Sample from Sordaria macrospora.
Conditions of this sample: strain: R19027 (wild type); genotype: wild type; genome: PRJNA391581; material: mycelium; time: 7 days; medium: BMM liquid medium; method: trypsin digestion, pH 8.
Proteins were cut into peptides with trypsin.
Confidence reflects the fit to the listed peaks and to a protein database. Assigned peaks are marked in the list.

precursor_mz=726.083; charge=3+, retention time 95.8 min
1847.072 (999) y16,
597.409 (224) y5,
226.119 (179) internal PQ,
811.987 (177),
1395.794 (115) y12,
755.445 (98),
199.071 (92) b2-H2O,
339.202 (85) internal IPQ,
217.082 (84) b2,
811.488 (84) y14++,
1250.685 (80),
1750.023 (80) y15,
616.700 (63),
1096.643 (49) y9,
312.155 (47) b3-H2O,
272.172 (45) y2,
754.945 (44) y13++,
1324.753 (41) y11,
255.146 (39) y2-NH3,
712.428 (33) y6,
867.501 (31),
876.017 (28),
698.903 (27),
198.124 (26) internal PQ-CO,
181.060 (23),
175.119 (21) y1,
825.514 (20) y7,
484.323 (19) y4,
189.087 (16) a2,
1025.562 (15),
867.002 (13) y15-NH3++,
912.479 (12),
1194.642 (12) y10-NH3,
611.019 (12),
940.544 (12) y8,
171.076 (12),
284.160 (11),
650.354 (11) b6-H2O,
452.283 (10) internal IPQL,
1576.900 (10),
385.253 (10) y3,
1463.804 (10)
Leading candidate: ESIPQLLALDRDIDLVIPR
Match confidence: 0.99
Chemical formula: C97H166N26O30
Intensity explained: 80%
Bond coverage: 16 of 18
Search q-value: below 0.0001
Protein match: glutamate-5-semialdehyde dehydrogenase (SMACR_08386, A0A8S8ZL34)
Residues: 191-209
Observed mass: 2175.227 Da